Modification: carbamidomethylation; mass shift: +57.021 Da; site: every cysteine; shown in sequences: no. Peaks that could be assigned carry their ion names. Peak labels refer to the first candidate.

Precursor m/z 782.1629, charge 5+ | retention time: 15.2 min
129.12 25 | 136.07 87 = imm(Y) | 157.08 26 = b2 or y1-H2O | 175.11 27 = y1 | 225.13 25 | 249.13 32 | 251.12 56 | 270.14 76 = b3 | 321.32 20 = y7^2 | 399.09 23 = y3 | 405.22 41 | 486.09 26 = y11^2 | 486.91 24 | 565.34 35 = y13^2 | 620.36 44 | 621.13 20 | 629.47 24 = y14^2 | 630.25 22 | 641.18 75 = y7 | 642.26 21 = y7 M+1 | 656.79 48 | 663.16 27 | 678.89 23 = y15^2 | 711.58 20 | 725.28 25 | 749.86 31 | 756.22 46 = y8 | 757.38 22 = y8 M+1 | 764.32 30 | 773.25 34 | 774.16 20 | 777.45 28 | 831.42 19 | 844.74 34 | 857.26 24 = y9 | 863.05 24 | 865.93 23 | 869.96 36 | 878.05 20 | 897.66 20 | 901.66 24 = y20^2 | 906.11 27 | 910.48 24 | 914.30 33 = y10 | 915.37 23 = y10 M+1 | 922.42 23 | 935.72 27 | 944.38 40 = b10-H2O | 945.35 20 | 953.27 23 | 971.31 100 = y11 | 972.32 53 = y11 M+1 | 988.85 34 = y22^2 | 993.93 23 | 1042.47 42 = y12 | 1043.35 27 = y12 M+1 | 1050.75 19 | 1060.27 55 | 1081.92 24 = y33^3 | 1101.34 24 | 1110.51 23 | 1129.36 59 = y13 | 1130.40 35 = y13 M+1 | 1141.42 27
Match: VGLYGSSPSNPHPQQHLMSSSTGSNVQSAGGTDGGGASHR
Assignment confidence: 90%
Alternatives: nothing close
Calculated mass: 3905.7736 Da
Mass error: +1.2 ppm
Intensity explained: 50%
Bond coverage: 15 of 39
Protein match: La-related protein Larp4B (Larp4B, Q9I7T7)
Taxon: Drosophila melanogaster
Measured neutral mass: 3905.778 Da
Stretches of unproven order: V1-L3, Y4-S7, P8-M18, S21-N25, G34-A37, S38-H39

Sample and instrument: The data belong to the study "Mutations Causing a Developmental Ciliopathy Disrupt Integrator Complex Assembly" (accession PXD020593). Species listed for the study: Drosophila melanogaster and Homo sapiens. Recorded for this sample: strain: S2. Cleaved with trypsin. The spectra were recorded on Orbitrap Fusion. Expect fragment mass errors of up to 0.5 m/z.